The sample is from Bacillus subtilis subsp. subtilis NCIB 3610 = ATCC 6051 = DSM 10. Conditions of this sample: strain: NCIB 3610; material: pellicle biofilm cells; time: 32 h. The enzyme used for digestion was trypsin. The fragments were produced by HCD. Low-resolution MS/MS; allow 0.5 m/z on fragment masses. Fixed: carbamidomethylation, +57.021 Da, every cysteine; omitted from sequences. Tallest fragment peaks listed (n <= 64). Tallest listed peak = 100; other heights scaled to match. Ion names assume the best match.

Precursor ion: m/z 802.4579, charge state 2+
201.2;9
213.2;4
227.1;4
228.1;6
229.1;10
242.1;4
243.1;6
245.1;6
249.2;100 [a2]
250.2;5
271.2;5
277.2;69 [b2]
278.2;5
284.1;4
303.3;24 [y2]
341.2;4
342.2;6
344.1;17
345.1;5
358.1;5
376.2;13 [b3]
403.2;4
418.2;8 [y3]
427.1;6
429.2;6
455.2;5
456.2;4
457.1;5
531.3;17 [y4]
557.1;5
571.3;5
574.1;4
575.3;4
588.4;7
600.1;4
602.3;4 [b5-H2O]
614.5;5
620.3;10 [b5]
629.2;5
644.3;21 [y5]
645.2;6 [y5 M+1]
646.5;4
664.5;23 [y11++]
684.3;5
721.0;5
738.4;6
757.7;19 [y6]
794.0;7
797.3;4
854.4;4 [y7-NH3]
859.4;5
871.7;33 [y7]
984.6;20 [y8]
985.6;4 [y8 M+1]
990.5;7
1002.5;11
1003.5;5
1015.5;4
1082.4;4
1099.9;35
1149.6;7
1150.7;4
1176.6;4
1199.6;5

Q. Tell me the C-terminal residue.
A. Lysine [K].

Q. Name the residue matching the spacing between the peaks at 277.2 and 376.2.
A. The observed gap, 99.0, agrees with the residue mass of valine (V), 99.1.

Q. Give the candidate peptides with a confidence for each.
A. YIVEDINLILDRK
Confidence in the match: high, 99%

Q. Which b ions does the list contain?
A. b2, b3 and b5.